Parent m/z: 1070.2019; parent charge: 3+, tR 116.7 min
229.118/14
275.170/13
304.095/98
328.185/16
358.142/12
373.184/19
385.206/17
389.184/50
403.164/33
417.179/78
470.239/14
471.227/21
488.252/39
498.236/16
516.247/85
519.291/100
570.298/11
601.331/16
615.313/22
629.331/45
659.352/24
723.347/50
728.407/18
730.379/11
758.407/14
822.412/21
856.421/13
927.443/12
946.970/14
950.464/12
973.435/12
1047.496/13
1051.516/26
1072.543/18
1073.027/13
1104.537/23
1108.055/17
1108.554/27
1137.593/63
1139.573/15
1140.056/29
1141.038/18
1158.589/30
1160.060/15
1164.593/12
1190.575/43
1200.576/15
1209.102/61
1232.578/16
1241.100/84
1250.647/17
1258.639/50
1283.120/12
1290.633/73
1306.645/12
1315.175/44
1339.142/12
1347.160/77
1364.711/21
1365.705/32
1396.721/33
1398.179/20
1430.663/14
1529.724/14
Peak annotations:
m/z 275.170: y2
m/z 519.291: y4
m/z 723.347: y6
m/z 822.412: y7
m/z 950.464: y8
m/z 1051.516: y9
m/z 1164.593: y10
m/z 1047.496: y18++
m/z 1104.537: y19++
m/z 1140.056: y20++
m/z 1190.575: y21++
m/z 1241.100: y22++
m/z 1290.633: y23++
m/z 1347.160: y24++
m/z 1396.721: y25++
m/z 304.095: b3
m/z 417.179: b4
m/z 516.247: b5
m/z 629.331: b6
m/z 728.407: b7
m/z 659.352: y6-CH4SO
m/z 1108.055: y20-CH4SO++
m/z 1209.102: y22-CH4SO++
m/z 1232.578: y22-NH3++
m/z 1258.639: y23-CH4SO++
m/z 1315.175: y24-CH4SO++
m/z 1364.711: y25-CH4SO++
m/z 498.236: b5-H2O
m/z 389.184: a4
m/z 488.252: a5
m/z 601.331: a6
m/z 229.118: internal-DI
m/z 328.185: internal-DIV
m/z 373.184: internal-PFQ
m/z 1108.554: y20-CH4SO++ isotope
Potential peptides:
1. GMDIVIVTTANSDEEARELLTQVGM(+15.99)PFQK - almost certain
Theoretical neutral mass: 3207.5792 Da | Mass error: +1.5 ppm | Cleavages seen: 16 of 28 | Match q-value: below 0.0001 | From protein: Large ribosomal subunit protein uL5 (rplE, A0ABM5M3M0) | Location: 151-179 | Species: Bacillus atrophaeus | Measured neutral mass: 3207.584 Da | Order taken from the database: G1-D3, S12-L19, G24-M25, P26-F27, Q28-K29

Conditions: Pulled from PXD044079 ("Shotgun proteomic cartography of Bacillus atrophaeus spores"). Organism(s): Bacillus atrophaeus ATCC 9372. Recorded for this sample: strain: ATCC 9372; material: spores; extract: SDS-PAGE single band, trypsin digest. The protein sample was treated with trypsin for digestion. Analysis was carried out on Q Exactive HF.